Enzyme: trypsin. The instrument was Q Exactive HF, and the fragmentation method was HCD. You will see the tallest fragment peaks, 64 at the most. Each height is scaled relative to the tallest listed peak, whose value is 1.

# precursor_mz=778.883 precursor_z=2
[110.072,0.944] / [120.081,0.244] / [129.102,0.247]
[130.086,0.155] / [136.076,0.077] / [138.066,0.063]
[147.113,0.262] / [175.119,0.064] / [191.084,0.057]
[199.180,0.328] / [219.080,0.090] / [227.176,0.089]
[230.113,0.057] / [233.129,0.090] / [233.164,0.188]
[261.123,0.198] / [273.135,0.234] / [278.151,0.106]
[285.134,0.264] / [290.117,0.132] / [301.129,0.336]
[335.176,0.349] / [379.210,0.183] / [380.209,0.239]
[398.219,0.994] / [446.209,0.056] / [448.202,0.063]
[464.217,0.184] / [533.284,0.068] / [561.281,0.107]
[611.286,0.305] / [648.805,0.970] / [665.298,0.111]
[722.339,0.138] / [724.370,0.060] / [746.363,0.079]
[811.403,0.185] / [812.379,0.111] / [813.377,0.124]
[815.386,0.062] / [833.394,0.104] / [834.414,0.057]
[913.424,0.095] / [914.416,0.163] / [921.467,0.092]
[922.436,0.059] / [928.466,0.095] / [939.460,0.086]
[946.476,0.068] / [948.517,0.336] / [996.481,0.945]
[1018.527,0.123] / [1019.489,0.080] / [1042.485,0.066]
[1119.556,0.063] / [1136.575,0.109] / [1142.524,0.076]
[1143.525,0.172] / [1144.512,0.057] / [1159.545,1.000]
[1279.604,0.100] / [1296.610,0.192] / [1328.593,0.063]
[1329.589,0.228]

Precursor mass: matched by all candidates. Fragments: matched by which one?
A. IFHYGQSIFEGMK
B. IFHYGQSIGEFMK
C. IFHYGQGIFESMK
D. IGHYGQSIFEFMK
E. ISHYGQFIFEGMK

IFHYGQSIFEGMK, option A. b and y ions with a match: 19 for A, 17 for B, 13 for C, 4 for D and 10 for E.

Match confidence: 99%
Matched peaks: 110.072 imm(H), 120.081 imm(F), 129.102 y1-H2O, 130.086 y1-NH3, 136.076 imm(Y), 147.113 y1, 233.164 a2, 261.123 y2-NH3, 273.135 int(HY-CO), 278.151 y2, 285.134 int(FH), 301.129 int(HY), 335.176 y3, 380.209 b3-H2O, 398.219 b3, 446.209 y4-H2O, 448.202 int(FHY), 464.217 y4, 533.284 a4, 561.281 b4, 611.286 y5, 648.805 y11(2+), 722.339 y12(2+), 724.370 y6, 746.363 b6, 811.403 y7, 815.386 b7-H2O, 833.394 b7, 922.436 y8-NH3, 928.466 b8-H2O, 939.460 y8, 946.476 b8, 996.481 y9, 1142.524 y10-NH3, 1159.545 y10, 1279.604 b11, 1296.610 y11